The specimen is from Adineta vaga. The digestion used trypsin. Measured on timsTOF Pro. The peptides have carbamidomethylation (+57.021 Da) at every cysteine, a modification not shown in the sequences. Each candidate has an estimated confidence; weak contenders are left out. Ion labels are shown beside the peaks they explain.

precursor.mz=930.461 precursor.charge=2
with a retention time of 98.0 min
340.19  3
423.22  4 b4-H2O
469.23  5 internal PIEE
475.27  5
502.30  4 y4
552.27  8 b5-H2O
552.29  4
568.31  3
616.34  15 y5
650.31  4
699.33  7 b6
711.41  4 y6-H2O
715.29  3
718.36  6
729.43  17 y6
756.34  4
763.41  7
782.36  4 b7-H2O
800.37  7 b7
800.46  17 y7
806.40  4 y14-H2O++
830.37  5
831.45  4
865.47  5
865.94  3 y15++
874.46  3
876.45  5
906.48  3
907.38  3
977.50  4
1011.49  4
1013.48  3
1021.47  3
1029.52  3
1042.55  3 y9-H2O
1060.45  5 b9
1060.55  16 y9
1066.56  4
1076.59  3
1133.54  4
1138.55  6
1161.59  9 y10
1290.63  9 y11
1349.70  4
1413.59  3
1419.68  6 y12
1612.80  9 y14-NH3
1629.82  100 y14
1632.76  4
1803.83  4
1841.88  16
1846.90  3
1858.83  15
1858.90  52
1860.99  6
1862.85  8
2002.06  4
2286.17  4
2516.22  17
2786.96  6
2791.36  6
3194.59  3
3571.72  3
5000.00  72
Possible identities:
#1 ETPIEETMEALNDLVR (secure)
Modified residues: none | Monoisotopic mass: 1858.8982 Da | Precursor neutral mass: 1858.907 Da | Order taken from the database: P3-I4, M8-E9, D13-R16